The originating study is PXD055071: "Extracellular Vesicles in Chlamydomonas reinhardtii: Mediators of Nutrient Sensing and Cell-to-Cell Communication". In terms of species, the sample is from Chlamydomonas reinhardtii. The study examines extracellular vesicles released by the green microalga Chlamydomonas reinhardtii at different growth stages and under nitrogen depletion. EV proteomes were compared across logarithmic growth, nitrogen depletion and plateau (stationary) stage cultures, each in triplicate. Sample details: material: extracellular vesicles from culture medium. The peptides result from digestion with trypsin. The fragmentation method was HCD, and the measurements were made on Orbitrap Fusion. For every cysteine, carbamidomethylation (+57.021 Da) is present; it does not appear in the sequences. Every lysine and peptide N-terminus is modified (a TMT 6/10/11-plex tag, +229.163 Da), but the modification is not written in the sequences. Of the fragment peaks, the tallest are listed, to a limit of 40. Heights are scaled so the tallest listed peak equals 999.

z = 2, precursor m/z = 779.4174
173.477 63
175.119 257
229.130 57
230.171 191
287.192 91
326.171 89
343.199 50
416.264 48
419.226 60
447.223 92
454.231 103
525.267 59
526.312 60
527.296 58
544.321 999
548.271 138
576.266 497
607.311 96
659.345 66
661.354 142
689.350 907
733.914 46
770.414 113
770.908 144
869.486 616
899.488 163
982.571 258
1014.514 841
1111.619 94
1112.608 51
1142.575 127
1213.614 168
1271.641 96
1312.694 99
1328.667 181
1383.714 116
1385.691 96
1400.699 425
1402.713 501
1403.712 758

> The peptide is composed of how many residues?
Residue count: 12.

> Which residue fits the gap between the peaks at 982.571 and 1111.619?
Peak-to-peak difference 129.048; matches glutamate (E), residue mass 129.043.

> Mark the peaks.
y1: 175.119
y4: 416.264
y5: 544.321
y6: 659.345
y8: 869.486
y9: 982.571
y10: 1111.619
y11: 1271.641
b1: 287.192
b2: 447.223
b3: 576.266
b4: 689.350
b6: 899.488
b7: 1014.514
b8: 1142.575
b9: 1213.614
b11: 1383.714
y2-17: 229.130
y5-17: 527.296
a2: 419.226
a3: 548.271
a4: 661.354
p-18^2+: 770.414
p-17^2+: 770.908
PLD internal: 326.171
PLDQ internal: 454.231
PLDQA internal: 525.267
tag ion: 230.171

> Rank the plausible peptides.
1. GCELPLDQAVAR | 99%

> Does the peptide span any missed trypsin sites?
None.

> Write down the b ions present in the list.
b1, b2, b3, b4, b6, b7, b8, b9 and b11.